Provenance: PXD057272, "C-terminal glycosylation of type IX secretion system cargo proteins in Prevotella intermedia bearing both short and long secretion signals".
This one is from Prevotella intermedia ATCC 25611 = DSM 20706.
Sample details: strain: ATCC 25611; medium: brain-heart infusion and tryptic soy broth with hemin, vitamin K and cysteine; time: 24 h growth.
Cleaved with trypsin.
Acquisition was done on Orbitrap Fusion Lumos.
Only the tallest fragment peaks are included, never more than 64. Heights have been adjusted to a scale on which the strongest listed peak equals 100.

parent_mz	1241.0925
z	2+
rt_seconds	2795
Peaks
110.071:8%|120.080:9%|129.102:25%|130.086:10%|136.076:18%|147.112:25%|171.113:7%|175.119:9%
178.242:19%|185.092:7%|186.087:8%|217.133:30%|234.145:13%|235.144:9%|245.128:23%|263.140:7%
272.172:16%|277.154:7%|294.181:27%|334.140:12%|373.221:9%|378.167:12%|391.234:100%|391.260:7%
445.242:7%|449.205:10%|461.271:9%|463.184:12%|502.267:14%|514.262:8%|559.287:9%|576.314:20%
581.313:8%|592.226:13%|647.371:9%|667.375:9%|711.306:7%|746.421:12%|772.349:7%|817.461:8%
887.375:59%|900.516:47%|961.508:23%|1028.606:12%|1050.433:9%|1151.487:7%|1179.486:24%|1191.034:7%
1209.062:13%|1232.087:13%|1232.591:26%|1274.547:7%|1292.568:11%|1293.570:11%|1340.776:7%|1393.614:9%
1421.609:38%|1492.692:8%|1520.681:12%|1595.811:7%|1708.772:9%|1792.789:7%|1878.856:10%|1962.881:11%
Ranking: {"[Acetyl]-LSRDEEDYELEVGSAGLGQPFK": "70%"}
Precursor neutral mass: 2480.170 Da
Marked peaks: 120.080 [imm. F] | 129.102 [y1-H2O] | 130.086 [y1-NH3] | 136.076 [imm. Y] | 147.112 [y1] | 171.113 [int. GL] | 186.087 [int. GQ] | 217.133 [int. PF-CO] | 245.128 [int. PF] | 277.154 [y2-NH3] | 294.181 [y2] | 373.221 [y3-H2O] | 391.234 [y3] | 502.267 [y4-NH3] | 514.262 [b4] | 559.287 [y5-NH3] | 576.314 [y5] | 711.306 [b11++] | 746.421 [y7] | 772.349 [b6] | 817.461 [y8] | 887.375 [b7] | 961.508 [y10] | 1050.433 [b8] | 1151.487 [a9] | 1179.486 [b9] | 1232.087 [precursor-H2O++] | 1232.591 [precursor-NH3++] | 1274.547 [b10-H2O] | 1292.568 [b10] | 1293.570 [b10 isotope] | 1393.614 [a11] | 1421.609 [b11] | 1520.681 [b12] | 1792.789 [b16] | 1962.881 [b18]